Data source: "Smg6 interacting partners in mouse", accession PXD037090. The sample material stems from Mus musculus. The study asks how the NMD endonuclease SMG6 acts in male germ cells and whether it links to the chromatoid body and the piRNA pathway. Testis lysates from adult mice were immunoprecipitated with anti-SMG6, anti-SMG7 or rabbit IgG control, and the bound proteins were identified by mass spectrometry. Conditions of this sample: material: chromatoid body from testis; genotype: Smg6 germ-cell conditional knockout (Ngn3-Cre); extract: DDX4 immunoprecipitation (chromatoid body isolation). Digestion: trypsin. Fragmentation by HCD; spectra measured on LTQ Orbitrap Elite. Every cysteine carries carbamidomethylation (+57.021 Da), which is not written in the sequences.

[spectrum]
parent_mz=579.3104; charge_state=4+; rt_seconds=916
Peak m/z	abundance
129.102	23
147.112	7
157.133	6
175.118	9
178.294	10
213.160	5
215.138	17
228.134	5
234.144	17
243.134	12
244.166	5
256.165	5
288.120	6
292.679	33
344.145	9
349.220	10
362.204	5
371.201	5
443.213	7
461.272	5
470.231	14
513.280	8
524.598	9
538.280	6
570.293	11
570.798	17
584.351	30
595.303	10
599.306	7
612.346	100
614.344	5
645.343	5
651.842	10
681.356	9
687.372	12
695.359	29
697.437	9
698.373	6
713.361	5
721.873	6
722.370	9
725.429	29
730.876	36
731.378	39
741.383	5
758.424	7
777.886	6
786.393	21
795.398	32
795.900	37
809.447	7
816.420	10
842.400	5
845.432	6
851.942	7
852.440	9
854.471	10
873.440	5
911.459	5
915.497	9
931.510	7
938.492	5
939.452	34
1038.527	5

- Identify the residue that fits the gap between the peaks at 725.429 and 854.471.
  For a gap of 129.042, the match is glutamate (E), with residue mass 129.043.

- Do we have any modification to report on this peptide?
  No reportable modification.

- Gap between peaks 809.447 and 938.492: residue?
  The interval measures 129.045 and matches glutamate (E), residue mass 129.043.

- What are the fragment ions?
  y1-H2O+ (129.102), y1+ (147.112), a2+ (157.133), int VI (213.160), int IE-CO (215.138), int IN (228.134), y2+ (234.144), int IE (243.134), int EAS (288.120), y3+ (362.204), y4+ (461.272), b5+ (513.280), y9++ (538.280), a6+ (584.351), y10++ (595.303), b6+ (612.346), y11++ (651.842), y6+ (681.356), y12++ (695.359), a7+ (697.437), y13-H2O++ (721.873), y13-NH3++ (722.370), b7+ (725.429), y13++ (730.876), y13++ isotope (731.378), y14-H2O++ (786.393), y14++ (795.398), y14++ isotope (795.900), y7+ (809.447), y15++ (851.942), y15++ isotope (852.440), b8+ (854.471), y8+ (938.492)

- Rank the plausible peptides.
  AIRDGVIEASINHEKGYVQSK
Match confidence: confident

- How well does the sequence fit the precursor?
  Using the theoretical m/z of 579.3092, one obtains an error of +2.1 ppm.